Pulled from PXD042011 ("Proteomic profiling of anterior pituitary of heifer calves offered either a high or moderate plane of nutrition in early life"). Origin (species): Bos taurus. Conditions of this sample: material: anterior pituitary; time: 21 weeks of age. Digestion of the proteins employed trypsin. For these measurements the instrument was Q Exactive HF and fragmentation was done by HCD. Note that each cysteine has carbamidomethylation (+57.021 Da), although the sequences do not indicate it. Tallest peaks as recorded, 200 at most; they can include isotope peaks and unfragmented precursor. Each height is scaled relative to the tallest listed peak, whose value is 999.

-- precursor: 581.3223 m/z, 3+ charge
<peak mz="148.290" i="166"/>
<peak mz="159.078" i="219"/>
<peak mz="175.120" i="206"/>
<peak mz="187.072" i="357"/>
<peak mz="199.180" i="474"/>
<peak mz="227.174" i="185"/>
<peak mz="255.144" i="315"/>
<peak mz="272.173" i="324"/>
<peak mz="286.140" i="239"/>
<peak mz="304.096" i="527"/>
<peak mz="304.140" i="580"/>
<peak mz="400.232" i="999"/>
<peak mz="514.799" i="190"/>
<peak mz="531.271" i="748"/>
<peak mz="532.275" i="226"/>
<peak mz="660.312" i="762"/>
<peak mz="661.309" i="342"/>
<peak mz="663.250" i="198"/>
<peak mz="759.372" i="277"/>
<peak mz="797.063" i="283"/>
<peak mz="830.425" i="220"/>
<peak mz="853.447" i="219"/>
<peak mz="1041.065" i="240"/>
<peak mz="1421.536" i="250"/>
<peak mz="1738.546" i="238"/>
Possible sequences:
#1 LLTLEQLTAVEMGAPR (prob. 0.99)
Modified residues: none | Elemental formula: C76H132N20O24S | Theoretical neutral mass: 1740.9444 Da | Bond coverage: 8 of 15 | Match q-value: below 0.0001 | Source protein: U8 snoRNA-decapping enzyme (NUDT16, A1A4Q9) | Species: Bos taurus | Neutral mass: 1740.945 Da | Order taken from the database: T3-T8, G13-A14
Fragment assignments: 175.12: y1; 199.18: a2; 227.17: b2; 255.14: y2-NH3; 272.17: y2; 400.23: y4; 531.27: y5; 532.28: y5 iso1; 660.31: y6; 759.37: y7; 830.43: y8